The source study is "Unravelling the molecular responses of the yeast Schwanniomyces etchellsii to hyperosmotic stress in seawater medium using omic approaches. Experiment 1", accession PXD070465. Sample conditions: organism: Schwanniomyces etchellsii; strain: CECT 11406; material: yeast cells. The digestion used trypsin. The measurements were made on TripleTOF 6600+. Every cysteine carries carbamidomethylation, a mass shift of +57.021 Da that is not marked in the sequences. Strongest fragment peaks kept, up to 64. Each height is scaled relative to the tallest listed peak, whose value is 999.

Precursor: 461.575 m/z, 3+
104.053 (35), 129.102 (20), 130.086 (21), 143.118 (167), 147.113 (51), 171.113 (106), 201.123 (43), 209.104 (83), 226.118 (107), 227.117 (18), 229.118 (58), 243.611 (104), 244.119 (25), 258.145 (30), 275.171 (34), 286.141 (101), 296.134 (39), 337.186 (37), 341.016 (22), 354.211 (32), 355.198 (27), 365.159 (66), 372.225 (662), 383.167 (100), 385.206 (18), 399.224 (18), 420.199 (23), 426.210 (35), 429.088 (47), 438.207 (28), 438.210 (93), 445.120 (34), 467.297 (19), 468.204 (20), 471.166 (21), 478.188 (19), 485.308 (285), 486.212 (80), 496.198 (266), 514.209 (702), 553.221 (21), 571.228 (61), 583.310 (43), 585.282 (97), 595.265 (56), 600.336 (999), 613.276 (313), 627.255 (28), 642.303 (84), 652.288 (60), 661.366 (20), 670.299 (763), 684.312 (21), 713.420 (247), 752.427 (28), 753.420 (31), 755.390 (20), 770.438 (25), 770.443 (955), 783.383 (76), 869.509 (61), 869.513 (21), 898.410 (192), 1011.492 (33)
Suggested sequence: AHSSMVGLDLPQK (prob. 98%)
PTMs: none | Calculated mass: 1381.7024 Da | Matched intensity: 91% | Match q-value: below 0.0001 | Order taken from the database: A1-H2
Annotation: 104.053 is imm. M; 129.102 is y1-H2O; 130.086 is y1-NH3; 143.118 is int. GL-CO; 147.113 is y1; 171.113 is int. GL; 201.123 is int. LD-CO; 209.104 is b2; 226.118 is int. PQ; 229.118 is int. LD; 258.145 is y2-NH3; 275.171 is y2; 286.141 is int. GLD; 296.134 is b3; 354.211 is y3-H2O; 355.198 is y3-NH3; 365.159 is b4-H2O; 372.225 is y3; 383.167 is b4; 385.206 is int. VGLD; 399.224 is int. GLDL; 467.297 is y4-H2O; 485.308 is y4; 486.212 is a5; 496.198 is b5-H2O; 514.209 is b5; 583.310 is y5-NH3; 585.282 is a6; 595.265 is b6-H2O; 600.336 is y5; 613.276 is b6; 642.303 is a7; 652.288 is b7-H2O; 670.299 is b7; 713.420 is y6; 752.427 is y7-H2O; 753.420 is y7-NH3; 755.390 is a8; 770.443 is y7; 783.383 is b8; 869.509 is y8; 898.410 is b9; 1011.492 is b10